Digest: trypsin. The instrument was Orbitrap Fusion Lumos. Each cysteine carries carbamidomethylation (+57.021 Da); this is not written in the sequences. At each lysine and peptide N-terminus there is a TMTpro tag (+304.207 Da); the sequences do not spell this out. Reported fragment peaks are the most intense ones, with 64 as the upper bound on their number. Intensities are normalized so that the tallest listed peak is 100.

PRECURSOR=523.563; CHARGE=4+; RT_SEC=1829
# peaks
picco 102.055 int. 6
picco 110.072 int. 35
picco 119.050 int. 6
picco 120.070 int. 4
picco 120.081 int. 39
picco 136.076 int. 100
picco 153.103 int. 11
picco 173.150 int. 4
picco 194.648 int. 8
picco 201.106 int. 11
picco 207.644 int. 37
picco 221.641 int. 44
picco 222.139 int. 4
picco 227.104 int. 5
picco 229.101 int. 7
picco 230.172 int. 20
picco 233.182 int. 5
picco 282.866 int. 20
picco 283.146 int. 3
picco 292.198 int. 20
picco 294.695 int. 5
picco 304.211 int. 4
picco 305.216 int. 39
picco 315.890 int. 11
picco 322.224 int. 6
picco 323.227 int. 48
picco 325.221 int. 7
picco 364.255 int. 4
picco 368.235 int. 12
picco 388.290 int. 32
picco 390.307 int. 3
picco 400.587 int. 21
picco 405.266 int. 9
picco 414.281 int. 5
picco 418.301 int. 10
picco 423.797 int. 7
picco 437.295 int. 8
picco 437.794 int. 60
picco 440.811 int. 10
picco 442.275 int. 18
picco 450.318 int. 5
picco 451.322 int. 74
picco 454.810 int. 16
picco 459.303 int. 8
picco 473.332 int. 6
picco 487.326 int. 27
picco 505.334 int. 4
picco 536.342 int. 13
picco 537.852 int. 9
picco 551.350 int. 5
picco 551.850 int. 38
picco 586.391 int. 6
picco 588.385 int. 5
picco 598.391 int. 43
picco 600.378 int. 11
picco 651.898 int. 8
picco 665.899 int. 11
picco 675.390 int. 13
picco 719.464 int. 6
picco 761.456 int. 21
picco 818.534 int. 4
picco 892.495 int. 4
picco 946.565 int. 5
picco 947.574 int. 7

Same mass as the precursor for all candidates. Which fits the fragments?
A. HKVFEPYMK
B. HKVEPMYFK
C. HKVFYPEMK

B fits best.

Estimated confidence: 99%
Peaks accounted for: 136.076 = Imm-Y, 451.322 = y(1), 437.794 = b(2)++, 221.641 = b(1)++, 598.391 = y(2), 120.081 = Imm-F, 305.216 = whole tag, 551.850 = b(4)++, 110.072 = Imm-H, 487.326 = b(3)++, 761.456 = y(3), 400.587 = b(5)+++, 292.198 = b(2)+++, 442.275 = b(1), 368.235 = b(4)+++, 600.378 = b(5)++, 201.106 = int PM-CO, 665.899 = b(6)++, 325.221 = b(3)+++, 229.101 = int PM, 102.055 = Imm-E, 414.281 = a(1), 227.104 = int EP, 892.495 = y(4)